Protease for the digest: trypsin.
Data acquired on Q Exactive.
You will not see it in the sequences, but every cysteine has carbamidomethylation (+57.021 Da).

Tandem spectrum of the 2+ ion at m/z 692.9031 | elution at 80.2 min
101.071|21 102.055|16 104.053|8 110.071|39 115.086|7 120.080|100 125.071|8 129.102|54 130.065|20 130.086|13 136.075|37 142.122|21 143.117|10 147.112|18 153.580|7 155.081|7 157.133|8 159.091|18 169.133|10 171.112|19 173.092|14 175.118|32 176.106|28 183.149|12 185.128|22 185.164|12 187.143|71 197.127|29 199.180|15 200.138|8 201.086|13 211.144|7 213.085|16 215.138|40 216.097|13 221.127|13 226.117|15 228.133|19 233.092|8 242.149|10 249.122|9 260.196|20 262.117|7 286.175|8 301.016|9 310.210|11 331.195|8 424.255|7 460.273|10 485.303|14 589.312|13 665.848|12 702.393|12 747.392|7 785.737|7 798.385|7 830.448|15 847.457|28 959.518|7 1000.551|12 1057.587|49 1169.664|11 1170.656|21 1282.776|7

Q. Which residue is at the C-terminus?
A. That is lysine (K).

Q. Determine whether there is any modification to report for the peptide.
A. Modifications to report: none.

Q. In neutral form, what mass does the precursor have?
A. 1383.792 Da, calculated as (m/z − 1.00728) × 2.

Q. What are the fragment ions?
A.
| m/z | ion |
|---|---|
| 147.112 | y(1) +K |
| 260.196 | y(2) +L |
| 460.273 | y(4) +AE |
| 589.312 | y(5) +E |
| 702.393 | y(6) +L |
| 830.448 | y(7) +Q |
| 1000.551 | y(9) +GL |
| 1057.587 | y(10) +G |
| 1170.656 | y(11) +I |
| 215.138 | b(2) +IT |
| 129.102 | y(1)-H2O |
| 130.086 | y(1)-NH3 |
| 197.127 | b(2)-H2O |
| 310.210 | b(3)-H2O |
| 424.255 | b(5)-H2O |
| 187.143 | a(2) |
| 228.133 | int IGG |
| 101.071 | imm(Q) |
| 102.055 | imm(E) |

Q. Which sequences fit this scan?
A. ITIGGLQLEAELK
Estimated confidence: near certain, 99%

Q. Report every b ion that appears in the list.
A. b2.

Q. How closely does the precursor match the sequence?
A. m/z (calc) = 692.9059; error = -4.1 ppm.

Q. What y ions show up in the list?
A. y1, y2, y4, y5, y6, y7, y9, y10 and y11.

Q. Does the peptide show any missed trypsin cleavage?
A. Count: 0.